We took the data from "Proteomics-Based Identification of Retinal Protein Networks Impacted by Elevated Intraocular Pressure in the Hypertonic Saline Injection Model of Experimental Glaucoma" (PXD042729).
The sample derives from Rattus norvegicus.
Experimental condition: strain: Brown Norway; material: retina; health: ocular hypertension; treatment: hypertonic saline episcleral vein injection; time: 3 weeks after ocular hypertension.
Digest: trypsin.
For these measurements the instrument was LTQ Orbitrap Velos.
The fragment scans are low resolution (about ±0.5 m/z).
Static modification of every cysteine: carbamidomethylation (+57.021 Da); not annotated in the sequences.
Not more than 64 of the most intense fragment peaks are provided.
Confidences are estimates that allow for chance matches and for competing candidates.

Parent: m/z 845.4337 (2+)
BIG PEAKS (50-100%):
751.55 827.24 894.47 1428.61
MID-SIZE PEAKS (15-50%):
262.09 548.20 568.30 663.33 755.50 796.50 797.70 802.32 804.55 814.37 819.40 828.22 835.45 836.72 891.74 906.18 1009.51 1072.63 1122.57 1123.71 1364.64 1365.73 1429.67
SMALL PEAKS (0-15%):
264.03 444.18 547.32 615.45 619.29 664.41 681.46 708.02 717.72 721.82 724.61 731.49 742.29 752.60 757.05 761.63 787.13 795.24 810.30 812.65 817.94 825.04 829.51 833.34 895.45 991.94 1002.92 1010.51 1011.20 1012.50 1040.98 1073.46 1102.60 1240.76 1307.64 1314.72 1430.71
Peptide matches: {"STHGGKIDYIAGLDSR": "99%"}
Modified residues: none
Share of listed intensity explained: 51%
Measured neutral mass: 1688.853 Da
Order not fixed by the main ion series: G5-K6, G12-D14, S15-R16
Fragment annotation:
262.09 → y2
547.32 → y5
568.30 → b6
663.33 → b7-H2O
681.46 → b7
731.49 → y7
751.55 → y14++
796.50 → b8
802.32 → y15++
836.72 → p-H2O++
894.47 → y8
895.45 → y8 isotope
1009.51 → y9
1010.51 → y9 isotope
1072.63 → b10
1073.46 → b10 isotope
1122.57 → y10
1123.71 → y10 isotope
1307.64 → y12
1364.64 → y13
1365.73 → y13 isotope
1428.61 → b14
1429.67 → b14 isotope